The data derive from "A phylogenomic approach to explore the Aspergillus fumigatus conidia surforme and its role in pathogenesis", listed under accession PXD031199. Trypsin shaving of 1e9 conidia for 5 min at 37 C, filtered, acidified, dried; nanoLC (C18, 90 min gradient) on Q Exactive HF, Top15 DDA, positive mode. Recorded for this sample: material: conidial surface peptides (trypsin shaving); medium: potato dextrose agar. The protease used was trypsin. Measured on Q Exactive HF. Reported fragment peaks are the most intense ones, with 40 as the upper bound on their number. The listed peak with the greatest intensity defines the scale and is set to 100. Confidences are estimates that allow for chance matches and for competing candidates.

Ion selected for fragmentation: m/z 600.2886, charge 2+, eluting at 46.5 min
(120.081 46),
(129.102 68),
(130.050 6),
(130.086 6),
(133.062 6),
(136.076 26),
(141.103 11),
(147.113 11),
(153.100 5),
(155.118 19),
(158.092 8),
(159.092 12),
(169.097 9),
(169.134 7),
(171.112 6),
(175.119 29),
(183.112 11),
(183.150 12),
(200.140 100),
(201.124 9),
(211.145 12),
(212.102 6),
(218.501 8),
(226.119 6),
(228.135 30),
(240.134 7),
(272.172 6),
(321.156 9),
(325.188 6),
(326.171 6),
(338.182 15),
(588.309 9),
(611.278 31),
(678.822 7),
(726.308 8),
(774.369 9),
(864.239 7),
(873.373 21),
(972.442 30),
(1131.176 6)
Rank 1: NIVFDSGEYR - high, 99%
Elemental formula: C53H78N14O18
Monoisotopic mass: 1198.5619 Da
Observed mass: 1198.563 Da
Order not fixed by the main ion series: N1-I2, S6-E8
Peaks accounted for:
- imm F, 120.081
- imm Y, 136.076
- y1-NH3+, 158.092
- y1+, 175.119
- a2+, 200.140
- b2+, 228.135
- y2-NH3+, 321.156
- y2+, 338.182
- y5+, 611.278
- y6+, 726.308
- y7+, 873.373
- y8+, 972.442